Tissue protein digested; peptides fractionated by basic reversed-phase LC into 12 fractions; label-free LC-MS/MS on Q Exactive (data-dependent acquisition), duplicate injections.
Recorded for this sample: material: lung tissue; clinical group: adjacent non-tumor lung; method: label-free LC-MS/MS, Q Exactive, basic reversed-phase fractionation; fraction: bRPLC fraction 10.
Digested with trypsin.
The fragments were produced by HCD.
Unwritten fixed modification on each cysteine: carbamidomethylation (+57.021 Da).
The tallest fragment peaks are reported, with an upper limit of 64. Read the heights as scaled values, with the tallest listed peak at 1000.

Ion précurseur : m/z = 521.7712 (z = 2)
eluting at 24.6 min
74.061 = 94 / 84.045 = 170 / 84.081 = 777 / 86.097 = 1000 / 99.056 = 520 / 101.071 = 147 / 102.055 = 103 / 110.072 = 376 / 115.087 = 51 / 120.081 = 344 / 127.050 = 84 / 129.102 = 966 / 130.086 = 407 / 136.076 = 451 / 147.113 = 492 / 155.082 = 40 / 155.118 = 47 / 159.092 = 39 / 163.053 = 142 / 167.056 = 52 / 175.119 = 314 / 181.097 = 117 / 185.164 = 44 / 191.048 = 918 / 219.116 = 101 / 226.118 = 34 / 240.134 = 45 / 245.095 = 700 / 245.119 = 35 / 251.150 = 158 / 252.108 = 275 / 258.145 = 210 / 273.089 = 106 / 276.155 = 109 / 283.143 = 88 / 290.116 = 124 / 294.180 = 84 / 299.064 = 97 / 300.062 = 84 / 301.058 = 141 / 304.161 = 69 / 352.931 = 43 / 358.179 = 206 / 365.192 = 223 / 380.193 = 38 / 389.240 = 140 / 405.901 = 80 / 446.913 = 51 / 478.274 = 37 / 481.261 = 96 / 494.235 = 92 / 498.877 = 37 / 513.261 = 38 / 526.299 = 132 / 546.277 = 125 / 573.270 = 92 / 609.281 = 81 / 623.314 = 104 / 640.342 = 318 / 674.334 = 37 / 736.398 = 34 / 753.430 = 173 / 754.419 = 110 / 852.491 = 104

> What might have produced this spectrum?
[+43.0058]-M[+15.9949]VINHLEK, probability 0.99

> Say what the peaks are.
84.045: immonium E-H2O
84.081: immonium K-NH3
86.097: immonium L/I
102.055: immonium E
110.072: immonium H
129.102: y1-H2O
130.086: y1-NH3
147.113: y1
163.053: a1
191.048: b1
226.118: b2-CH4SO
258.145: y2-H2O
276.155: y2
290.116: b2
365.192: int(INH)
380.193: int(HLE)
389.240: y3
478.274: int(INHL)
494.235: int(NHLE)
513.261: precursor-NH3++
526.299: y4
623.314: y5-NH3
640.342: y5
736.398: y6-NH3
753.430: y6
852.491: y7

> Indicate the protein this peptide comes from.
T-complex protein 1 subunit theta (CCT8, P50990), residues 55 to 62.

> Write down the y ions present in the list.
y1, y2, y3, y4, y5, y6 and y7.

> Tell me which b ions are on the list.
b1 and b2.

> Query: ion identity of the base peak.
What appears at m/z 86.097 is immonium L/I, namely the immonium ion of leucine or isoleucine.